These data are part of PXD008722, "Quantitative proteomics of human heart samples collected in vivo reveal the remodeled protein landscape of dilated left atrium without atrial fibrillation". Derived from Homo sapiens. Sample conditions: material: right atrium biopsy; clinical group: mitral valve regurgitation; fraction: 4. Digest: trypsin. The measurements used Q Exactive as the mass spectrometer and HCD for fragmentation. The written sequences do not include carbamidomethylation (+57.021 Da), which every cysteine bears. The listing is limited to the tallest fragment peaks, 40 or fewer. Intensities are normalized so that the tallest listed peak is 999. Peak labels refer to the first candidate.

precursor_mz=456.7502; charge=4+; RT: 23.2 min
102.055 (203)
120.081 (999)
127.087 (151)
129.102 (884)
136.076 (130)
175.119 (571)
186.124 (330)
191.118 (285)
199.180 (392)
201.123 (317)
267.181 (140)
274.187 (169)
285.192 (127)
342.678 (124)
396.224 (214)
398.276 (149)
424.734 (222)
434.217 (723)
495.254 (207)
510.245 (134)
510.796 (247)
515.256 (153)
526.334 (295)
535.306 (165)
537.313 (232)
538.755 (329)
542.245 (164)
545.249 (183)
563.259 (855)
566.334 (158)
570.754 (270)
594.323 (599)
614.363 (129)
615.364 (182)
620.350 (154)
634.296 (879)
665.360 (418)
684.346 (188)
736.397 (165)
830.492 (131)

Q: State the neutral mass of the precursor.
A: Multiplying (m/z − 1.00728) by 4 gives a neutral mass of 1822.972 Da.

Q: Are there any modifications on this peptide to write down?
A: None to report.

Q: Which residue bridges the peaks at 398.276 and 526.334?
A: The difference is 128.058, which corresponds to glutamine (Q), residue mass 128.059.

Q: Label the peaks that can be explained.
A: {"imm E": 102.06, "y1": 175.12, "b2": 186.12, "b3-H2O": 267.18, "y2": 274.19, "b3": 285.19, "b4": 398.28, "y3": 434.22, "int. PPKGD": 495.25, "b10^2": 510.80, "b5": 526.33, "y4-H2O": 545.25, "y4": 563.26, "int. PPKGDV": 594.32, "y5": 634.30}

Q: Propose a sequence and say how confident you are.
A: GKVLQPPKGDVAAECVR (99%)

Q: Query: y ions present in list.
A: y1, y2, y3, y4 and y5.